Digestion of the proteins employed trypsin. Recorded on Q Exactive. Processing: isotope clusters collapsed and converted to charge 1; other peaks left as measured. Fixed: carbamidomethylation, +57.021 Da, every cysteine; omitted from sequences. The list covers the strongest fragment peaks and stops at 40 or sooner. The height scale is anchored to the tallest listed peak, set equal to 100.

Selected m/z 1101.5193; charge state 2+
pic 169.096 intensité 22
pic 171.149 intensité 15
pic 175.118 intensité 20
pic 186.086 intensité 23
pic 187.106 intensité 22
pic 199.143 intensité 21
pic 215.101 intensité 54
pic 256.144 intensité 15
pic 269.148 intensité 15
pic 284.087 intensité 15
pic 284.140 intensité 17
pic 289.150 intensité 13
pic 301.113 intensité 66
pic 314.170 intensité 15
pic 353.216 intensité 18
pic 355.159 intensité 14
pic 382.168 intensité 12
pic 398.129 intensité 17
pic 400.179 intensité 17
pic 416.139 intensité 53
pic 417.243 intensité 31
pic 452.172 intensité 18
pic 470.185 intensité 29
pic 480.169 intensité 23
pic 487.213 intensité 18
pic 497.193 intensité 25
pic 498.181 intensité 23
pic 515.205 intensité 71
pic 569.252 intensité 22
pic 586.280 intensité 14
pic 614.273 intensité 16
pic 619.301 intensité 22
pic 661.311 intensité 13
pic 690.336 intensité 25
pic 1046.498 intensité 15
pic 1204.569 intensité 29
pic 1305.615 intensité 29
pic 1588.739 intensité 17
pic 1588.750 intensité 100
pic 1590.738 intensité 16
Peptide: VDGQDVPWTSANELASDLER
Probability correct: 99%
Other possibilities: none
Elemental formula: C93H144N26O36; Precursor mass error: +0.2 ppm; Intensity explained: 69%
Fragment annotation: {"y1": 175.118, "GQ internal": 186.086, "a2": 187.106, "b2": 215.101, "DGQ internal": 301.113, "ELA internal": 314.170, "b4-18": 382.168, "b4": 400.179, "DGQD internal": 416.139, "y3": 417.243, "a5": 487.213, "b5-18": 497.193, "b5-17": 498.181, "b5": 515.205, "a6": 586.280, "b6": 614.273, "y5": 619.301, "y6": 690.336, "y9": 1046.498, "y11": 1204.569, "y12": 1305.615, "y14": 1588.750}